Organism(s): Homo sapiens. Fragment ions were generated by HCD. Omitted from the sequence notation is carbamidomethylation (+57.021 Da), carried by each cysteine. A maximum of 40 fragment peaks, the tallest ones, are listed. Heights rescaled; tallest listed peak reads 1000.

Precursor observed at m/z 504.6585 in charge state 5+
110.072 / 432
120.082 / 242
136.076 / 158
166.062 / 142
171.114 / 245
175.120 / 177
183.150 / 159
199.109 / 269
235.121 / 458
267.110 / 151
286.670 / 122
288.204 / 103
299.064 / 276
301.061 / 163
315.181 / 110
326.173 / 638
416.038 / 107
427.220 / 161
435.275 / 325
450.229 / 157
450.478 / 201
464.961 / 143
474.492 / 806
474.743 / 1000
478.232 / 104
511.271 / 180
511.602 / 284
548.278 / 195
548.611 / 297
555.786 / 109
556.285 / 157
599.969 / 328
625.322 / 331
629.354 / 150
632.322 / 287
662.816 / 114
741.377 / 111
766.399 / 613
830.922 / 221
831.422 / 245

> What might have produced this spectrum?
  TPTPLDPHEPERPFFEGHFLR 99%

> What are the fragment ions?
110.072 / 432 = immonium H
120.082 / 242 = immonium F
136.076 / 158 = ?
166.062 / 142 = ?
171.114 / 245 = a2
175.120 / 177 = y1
183.150 / 159 = ?
199.109 / 269 = b2
235.121 / 458 = internal-PH
267.110 / 151 = internal-HE
286.670 / 122 = y4(2+)
288.204 / 103 = y2
299.064 / 276 = ?
301.061 / 163 = ?
315.181 / 110 = y5(2+)
326.173 / 638 = internal-PLD
416.038 / 107 = ?
427.220 / 161 = internal-TPLD
435.275 / 325 = y3
450.229 / 157 = ?
450.478 / 201 = ?
464.961 / 143 = ?
474.492 / 806 = ?
474.743 / 1000 = ?
478.232 / 104 = ?
511.271 / 180 = y12(3+)
511.602 / 284 = y12(3+) M+1
548.278 / 195 = ?
548.611 / 297 = ?
555.786 / 109 = ?
556.285 / 157 = ?
599.969 / 328 = y14(3+)
625.322 / 331 = b6
629.354 / 150 = y5
632.322 / 287 = y15(3+)
662.816 / 114 = ?
741.377 / 111 = y6-17
766.399 / 613 = y12(2+)
830.922 / 221 = y13(2+)
831.422 / 245 = y13(2+) M+1